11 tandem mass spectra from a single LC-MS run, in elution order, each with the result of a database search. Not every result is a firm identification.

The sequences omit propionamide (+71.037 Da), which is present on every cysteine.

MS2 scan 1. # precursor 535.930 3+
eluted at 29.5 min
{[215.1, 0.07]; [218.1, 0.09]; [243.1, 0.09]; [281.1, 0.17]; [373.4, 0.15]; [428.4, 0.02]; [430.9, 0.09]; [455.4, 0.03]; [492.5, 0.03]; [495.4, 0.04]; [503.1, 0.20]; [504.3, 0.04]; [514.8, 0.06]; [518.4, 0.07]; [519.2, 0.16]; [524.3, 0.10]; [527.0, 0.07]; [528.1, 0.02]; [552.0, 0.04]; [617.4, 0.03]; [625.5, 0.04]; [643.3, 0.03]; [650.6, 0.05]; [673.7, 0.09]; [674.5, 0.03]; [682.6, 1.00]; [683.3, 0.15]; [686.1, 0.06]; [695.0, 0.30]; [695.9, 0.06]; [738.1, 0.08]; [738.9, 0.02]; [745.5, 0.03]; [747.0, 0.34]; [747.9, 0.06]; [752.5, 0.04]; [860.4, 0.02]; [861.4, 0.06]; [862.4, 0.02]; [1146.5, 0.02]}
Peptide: IENM(ox)IEN(deam)GKINDAK (confidence 98%)
Formula: C66H112N18O26S
Explained intensity: 68%
Measured neutral mass: 1604.768 Da
Order not fixed by the main ion series: G8-K9, I10-D12, A13-K14
Marked peaks: {"y2": 218.1, "y5 2+": 281.1, "y7": 745.5, "y7 2+": 373.4, "y8": 860.4, "y8 2+": 430.9, "y9 2+": 495.4, "y10 2+": 552.0, "y11 2+": 625.5, "y12 2+": 682.6, "y12 3+": 455.4, "y13 2+": 747.0, "b2": 243.1, "b5": 617.4, "b7": 861.4, "b12 2+": 695.0, "b9-H2O 2+": 514.8, "a2": 215.1, "y12-H2O 2+ or y12-NH3 2+": 673.7, "b7 13C": 862.4}

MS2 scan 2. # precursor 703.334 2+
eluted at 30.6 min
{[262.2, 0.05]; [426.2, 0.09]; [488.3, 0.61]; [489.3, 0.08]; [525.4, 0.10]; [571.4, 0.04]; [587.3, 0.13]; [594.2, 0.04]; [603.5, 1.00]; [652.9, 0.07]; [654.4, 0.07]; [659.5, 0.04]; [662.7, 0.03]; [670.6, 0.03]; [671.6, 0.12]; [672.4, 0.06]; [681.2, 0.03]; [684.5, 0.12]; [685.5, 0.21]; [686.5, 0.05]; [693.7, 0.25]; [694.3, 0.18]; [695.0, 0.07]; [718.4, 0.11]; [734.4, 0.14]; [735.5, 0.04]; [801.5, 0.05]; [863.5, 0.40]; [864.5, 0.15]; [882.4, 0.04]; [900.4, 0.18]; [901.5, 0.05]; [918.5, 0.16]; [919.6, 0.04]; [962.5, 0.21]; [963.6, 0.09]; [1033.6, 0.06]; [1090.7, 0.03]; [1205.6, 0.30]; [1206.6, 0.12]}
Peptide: TVN(deam)GAVEM(ox)VPESR (confidence 98%)
Formula: C57H96N16O23S
Explained intensity: 78%
Measured neutral mass: 1404.653 Da
Order not fixed by the main ion series: P10-E11, S12-R13
Marked peaks: {"y2": 262.2, "y4": 488.3, "y5": 587.3, "y6": 734.4, "y7": 863.5, "y8": 962.5, "y9": 1033.6, "y10": 1090.7, "y11": 1205.6, "y11 2+": 603.5, "y12 2+": 652.9, "b7": 672.4, "b9": 918.5, "b5-H2O": 426.2, "b6-H2O": 525.4, "b7-H2O": 654.4, "b8-H2O": 801.5, "b9-H2O": 900.4, "precursor-H2O 2+": 694.3, "y4 13C": 489.3, "y6 13C": 735.5, "y7 13C": 864.5, "b9 13C": 919.6, "y8 13C": 963.6, "y11 13C": 1206.6}

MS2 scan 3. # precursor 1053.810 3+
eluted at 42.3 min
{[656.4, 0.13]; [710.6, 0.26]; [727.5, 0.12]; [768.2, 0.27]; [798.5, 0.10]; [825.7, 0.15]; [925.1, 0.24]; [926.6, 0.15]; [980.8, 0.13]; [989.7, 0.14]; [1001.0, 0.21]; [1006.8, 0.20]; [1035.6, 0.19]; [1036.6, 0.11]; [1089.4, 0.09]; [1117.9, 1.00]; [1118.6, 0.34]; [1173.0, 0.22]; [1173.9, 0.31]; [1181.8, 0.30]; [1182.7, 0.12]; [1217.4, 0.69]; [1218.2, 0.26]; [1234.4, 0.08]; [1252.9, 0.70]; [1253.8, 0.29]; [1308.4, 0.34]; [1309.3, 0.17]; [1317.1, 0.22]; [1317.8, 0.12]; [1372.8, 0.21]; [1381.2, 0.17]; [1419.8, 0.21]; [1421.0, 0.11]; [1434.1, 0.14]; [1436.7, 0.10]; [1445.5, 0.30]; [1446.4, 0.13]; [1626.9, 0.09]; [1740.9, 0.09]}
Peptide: AAQEQQAAQGAEQAQDN(deam)GPKDDNVVDADFK (confidence 75%) or AAQEQQAAQGAEQAQDNGPKDDN(deam)VVDADFK (confidence 5%)
Localization is not certain.
Measured neutral mass: 3158.408 Da
Marked peaks (top candidate): {"y13": 1419.8, "y13 2+": 710.6, "y14 2+": 768.2, "y15 2+": 825.7, "y17 2+": 925.1, "y20 2+": 1089.4, "y21 2+": 1117.9, "y22 2+": 1181.8, "y23 2+": 1217.4, "y24 2+": 1252.9, "y25 2+": 1317.1, "y27 2+": 1445.5, "y28 3+": 1006.8, "b7": 727.5, "b8": 798.5, "b9": 926.6, "b17": 1740.9, "b6 or b13 2+": 656.4, "y13 13C": 1421.0}

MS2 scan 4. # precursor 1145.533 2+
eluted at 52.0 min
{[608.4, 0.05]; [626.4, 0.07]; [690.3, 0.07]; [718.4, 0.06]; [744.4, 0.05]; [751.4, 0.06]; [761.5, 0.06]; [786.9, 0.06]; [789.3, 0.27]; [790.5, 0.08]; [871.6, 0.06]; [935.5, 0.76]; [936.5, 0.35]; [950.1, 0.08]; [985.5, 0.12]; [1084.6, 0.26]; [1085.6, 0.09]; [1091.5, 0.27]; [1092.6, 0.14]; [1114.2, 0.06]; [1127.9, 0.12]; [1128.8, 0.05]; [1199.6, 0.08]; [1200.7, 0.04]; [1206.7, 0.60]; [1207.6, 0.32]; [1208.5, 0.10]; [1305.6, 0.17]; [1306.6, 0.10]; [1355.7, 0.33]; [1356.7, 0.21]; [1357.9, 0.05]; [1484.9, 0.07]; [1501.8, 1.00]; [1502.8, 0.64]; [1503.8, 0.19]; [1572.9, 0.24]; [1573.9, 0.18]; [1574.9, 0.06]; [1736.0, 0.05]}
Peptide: YEVYYAPVVN(deam)GVPQNNSM(ox)TK (confidence 90%)
Formula: C102H152N24O34S
Explained intensity: 88%
Measured neutral mass: 2289.051 Da
Order not fixed by the main ion series: Y1-V3, P7-V8, G11-V12, P13-K20
Marked peaks: {"y8": 935.5, "y10": 1091.5, "y11": 1206.7, "y12": 1305.6, "y14": 1501.8, "y14 2+": 751.4, "y15": 1572.9, "y15 2+": 786.9, "y16": 1736.0, "y17 2+": 950.1, "b5": 718.4, "b6": 789.3, "b8": 985.5, "b9": 1084.6, "b10": 1199.6, "b12": 1355.7, "a5": 690.3, "a6": 761.5, "b6 13C": 790.5, "y8 13C": 936.5, "b9 13C": 1085.6, "y10 13C": 1092.6, "b10 13C": 1200.7, "y11 13C": 1207.6, "y12 13C": 1306.6, "b12 13C": 1356.7, "y14 13C": 1502.8, "y15 13C": 1573.9}

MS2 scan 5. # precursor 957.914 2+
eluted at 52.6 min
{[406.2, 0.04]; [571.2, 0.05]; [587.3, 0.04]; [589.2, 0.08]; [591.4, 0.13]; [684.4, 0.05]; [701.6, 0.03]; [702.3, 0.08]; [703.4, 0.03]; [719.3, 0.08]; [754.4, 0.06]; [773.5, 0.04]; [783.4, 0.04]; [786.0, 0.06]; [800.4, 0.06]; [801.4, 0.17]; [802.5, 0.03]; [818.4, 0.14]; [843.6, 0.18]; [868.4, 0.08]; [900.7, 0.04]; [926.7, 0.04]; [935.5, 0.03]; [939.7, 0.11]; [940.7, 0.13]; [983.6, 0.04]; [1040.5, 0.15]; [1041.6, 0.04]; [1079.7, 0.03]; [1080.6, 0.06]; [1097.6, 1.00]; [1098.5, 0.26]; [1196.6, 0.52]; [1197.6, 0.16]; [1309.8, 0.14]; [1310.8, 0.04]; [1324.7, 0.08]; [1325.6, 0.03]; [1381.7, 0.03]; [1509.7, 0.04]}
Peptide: DNN(deam)GGFIVGGDNYGQGSSR (confidence 85%) or DN(deam)NGGFIVGGDNYGQGSSR (confidence 5%)
Localization is not certain.
Formula: C78H115N25O32
Explained intensity: 87%
Measured neutral mass: 1913.813 Da
Order not fixed by the main ion series: G4-F6, G16-R19
Marked peaks (top candidate): {"y4": 406.2, "y6": 591.4, "y7": 754.4, "y8": 868.4, "y9": 983.6, "y10": 1040.5, "y11": 1097.6, "y12": 1196.6, "y13": 1309.8, "y16 2+": 786.0, "y17 2+": 843.6, "y18 2+": 900.7, "b7": 719.3, "b8": 818.4, "b13": 1324.7, "b14": 1381.7, "b15": 1509.7, "y11-H2O": 1079.7, "y11-NH3": 1080.6, "b6-NH3": 589.2, "b7-NH3": 702.3, "b8-H2O": 800.4, "b8-NH3": 801.4, "b7-NH3 13C": 703.4, "b8-NH3 13C": 802.5, "y10 13C": 1041.6, "y11 13C": 1098.5, "y12 13C": 1197.6, "y13 13C": 1310.8, "b13 13C": 1325.6}

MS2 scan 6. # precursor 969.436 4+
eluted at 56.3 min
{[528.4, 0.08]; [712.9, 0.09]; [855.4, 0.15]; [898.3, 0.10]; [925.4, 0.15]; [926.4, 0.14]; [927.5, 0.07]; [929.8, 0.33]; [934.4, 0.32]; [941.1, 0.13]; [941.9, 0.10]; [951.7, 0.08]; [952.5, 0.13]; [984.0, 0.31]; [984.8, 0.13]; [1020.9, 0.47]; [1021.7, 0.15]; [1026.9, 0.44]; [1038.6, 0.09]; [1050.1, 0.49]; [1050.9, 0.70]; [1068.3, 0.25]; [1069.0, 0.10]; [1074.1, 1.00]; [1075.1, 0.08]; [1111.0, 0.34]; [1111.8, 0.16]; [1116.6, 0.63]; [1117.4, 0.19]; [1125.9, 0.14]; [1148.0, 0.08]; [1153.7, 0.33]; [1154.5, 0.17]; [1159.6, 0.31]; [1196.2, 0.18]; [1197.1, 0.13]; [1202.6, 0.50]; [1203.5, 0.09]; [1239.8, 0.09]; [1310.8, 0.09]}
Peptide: AAQEQQAAQGAEQAQDN(deam)GPKDDNVVDADFKEVDEDK (confidence 30%) or AAQEQQAAQGAEQAQDNGPKDDN(deam)VVDADFKEVDEDK (confidence 25%) or AAQEQQAAQGAEQAQDNGPKDDNVVDADFKEVDEDK picked at isotope +1 (confidence 15%)
Measured neutral mass: 3873.715 Da
Marked peaks (top candidate): {"y11": 1310.8, "y19 2+": 1068.3, "y20 2+": 1125.9, "y23 3+": 855.4, "y24 3+": 898.3, "y25 3+": 941.1, "y27 3+": 984.0, "y28 3+": 1026.9, "y29 3+": 1050.1, "y30 3+": 1074.1, "y32 3+": 1159.6, "y33 3+": 1202.6, "b5": 528.4, "y31 3+ or y20-H2O 2+": 1116.6}

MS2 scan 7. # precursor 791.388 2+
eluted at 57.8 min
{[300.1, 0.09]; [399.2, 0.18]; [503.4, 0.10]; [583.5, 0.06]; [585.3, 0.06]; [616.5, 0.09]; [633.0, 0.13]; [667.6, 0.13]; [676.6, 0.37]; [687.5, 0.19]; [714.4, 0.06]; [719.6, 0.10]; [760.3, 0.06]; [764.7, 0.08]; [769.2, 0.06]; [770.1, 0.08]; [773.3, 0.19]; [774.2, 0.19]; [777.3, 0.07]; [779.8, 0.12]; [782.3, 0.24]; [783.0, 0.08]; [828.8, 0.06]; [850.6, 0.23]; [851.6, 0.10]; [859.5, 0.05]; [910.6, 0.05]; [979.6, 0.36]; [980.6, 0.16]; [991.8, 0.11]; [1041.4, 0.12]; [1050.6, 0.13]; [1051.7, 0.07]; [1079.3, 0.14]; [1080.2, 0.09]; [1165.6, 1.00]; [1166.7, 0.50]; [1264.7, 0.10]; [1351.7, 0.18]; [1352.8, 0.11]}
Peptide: TESVN(deam)AEYALNEIK (confidence 98%)
Formula: C68H108N16O27
Explained intensity: 74%
Measured neutral mass: 1580.761 Da
Order not fixed by the main ion series: T1-E2, N11-K14
Marked peaks: {"y4": 503.4, "y5": 616.5, "y6": 687.5, "y7": 850.6, "y8": 979.6, "y9": 1050.6, "y10": 1165.6, "y10 2+": 583.5, "y11": 1264.7, "y11 2+": 633.0, "y12": 1351.7, "y12 2+": 676.6, "y12-H2O 2+": 667.6, "b3-H2O": 300.1, "b4-H2O": 399.2, "b6-H2O": 585.3, "b7-H2O": 714.4, "precursor-H2O 2+": 782.3, "y7 13C": 851.6, "y8 13C": 980.6, "y9 13C": 1051.7, "y10 13C": 1166.7, "y12 13C": 1352.8}

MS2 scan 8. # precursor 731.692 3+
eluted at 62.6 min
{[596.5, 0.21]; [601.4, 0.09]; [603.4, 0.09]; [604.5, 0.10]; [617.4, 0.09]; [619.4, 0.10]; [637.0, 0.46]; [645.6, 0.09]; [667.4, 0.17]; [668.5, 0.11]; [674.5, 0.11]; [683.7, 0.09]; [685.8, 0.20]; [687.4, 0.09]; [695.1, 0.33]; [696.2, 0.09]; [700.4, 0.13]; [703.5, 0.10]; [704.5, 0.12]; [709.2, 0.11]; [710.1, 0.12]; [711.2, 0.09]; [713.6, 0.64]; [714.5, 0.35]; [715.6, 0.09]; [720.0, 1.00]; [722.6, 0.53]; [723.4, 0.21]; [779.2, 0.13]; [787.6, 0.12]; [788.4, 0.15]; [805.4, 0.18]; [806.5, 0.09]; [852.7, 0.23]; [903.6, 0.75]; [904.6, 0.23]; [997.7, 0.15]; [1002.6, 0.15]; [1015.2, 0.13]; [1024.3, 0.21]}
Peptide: ENEVM(ox)SVGLDTVN(deam)NVESLVK (confidence 70%) or ENEVM(ox)SVGLDTVNN(deam)VESLVK (confidence 10%)
Localization is not certain.
Measured neutral mass: 2192.054 Da
Marked peaks (top candidate): {"y6": 674.5, "y8": 903.6, "y9": 1002.6, "y13 2+": 695.1, "b5": 619.4, "b7": 805.4, "b11 2+": 596.5, "b13 2+": 703.5, "b12-H2O 2+": 637.0, "b7 13C": 806.5, "y8 13C": 904.6}

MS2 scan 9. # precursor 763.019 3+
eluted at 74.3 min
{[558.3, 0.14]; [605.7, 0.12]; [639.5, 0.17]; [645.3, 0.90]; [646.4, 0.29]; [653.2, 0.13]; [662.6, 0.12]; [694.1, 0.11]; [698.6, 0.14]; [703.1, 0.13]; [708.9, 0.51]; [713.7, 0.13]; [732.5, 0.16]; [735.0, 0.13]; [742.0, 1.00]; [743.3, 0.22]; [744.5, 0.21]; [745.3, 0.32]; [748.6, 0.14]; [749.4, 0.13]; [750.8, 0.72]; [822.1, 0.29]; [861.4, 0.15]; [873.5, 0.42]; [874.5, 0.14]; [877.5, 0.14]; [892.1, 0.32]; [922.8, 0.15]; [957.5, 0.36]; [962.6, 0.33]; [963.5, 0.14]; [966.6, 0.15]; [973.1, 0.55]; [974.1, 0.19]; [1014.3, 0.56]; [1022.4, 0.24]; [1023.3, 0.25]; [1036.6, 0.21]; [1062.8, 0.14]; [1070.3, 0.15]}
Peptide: YPLMNEIKDM(ox)YLN(deam)SYYGR (confidence 85%)
Formula: C103H151N23O32S2
Explained intensity: 44%
Measured neutral mass: 2286.035 Da
Order not fixed by the main ion series: N5-I7, K8-M10, L12-N13, Y15-R18
Marked peaks: {"y4": 558.3, "y5": 645.3, "y7": 873.5, "y8": 1036.6, "y11 2+": 713.7, "y14 2+": 892.1, "y15 2+": 957.5, "y16 2+": 1014.3, "y17 2+": 1062.8, "y17 3+": 708.9, "b7": 861.4, "b13 2+": 822.1, "y6-NH3": 743.3, "y5 13C": 646.4, "y7 13C": 874.5}

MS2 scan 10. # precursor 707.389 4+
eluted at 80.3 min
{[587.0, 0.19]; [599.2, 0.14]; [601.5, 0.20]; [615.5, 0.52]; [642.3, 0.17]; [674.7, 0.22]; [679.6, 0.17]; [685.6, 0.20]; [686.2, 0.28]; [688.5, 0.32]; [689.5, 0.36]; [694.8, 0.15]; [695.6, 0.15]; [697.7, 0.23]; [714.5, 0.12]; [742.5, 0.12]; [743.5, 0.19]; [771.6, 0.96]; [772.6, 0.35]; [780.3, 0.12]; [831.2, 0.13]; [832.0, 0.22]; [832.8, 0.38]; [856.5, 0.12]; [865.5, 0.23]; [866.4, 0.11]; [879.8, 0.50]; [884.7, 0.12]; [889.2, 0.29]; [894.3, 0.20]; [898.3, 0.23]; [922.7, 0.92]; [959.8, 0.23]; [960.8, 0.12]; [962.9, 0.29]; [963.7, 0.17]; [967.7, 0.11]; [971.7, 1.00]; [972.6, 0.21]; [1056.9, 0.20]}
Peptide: LNSNAVPMQ(deam)LPIGKEDSFIGIIDLLK (confidence 35%) or LN(deam)SNAVPMQLPIGKEDSFIGIIDLLK (confidence 20%) or LNSN(deam)AVPMQLPIGKEDSFIGIIDLLK (confidence 20%)
Localization is not certain.
Measured neutral mass: 2825.527 Da
Marked peaks (top candidate): {"y5": 601.5, "y6": 714.5, "y7": 771.6, "y8": 884.7, "y15 2+": 831.2, "y16 2+": 879.8, "b6": 599.2, "b18 2+": 971.7, "y7 13C": 772.6}

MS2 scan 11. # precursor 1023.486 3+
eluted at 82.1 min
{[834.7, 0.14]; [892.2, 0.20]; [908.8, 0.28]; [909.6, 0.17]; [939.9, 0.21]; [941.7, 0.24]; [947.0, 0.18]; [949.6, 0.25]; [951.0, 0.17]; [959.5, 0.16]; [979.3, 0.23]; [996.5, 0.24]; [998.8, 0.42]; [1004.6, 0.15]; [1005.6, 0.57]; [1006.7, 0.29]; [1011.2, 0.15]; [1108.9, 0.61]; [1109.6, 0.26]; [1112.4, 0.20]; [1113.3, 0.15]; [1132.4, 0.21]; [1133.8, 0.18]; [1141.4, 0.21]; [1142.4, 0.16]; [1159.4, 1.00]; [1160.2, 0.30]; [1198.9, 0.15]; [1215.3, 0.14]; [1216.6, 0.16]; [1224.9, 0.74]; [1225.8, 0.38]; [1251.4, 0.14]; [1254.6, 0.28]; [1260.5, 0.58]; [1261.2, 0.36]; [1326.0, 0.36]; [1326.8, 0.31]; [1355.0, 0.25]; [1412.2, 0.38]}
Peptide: DLGMMAMTYGNVYVAQVAMGADKN(deam)QFIK picked at isotope +1 (confidence 45%) or DLGMMAMTYGN(deam)VYVAQVAMGADKNQFIK picked at isotope +1 (confidence 15%) or DLGMMAMTYGNVYVAQVAMGADKNQ(deam)FIK picked at isotope +1 (confidence 10%)
Measured neutral mass: 3067.436 Da (M+1 peak)
Marked peaks (top candidate): {"y18 2+": 998.8, "y20 2+": 1108.9, "y21 2+": 1159.4, "y22 2+": 1224.9, "y23 2+": 1260.5, "y24 2+": 1326.0, "y9-NH3": 1004.6, "b9-H2O": 996.5, "b18-H2O 2+": 949.6}

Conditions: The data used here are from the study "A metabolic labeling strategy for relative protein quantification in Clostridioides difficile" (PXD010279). This sample is of Clostridioides difficile 630 origin. Conditions of this sample: strain: 630Δerm; material: cells; extract: cytosolic protein fraction; medium: brain heart infusion (BHI) complex medium; time: late exponential phase; internal standard: 15N-labelled cells grown on 15N-CDCM. The digesting enzyme was trypsin. Instrument: LTQ Orbitrap Velos (fragmentation by CID). Expect fragment mass errors of up to 0.5 m/z.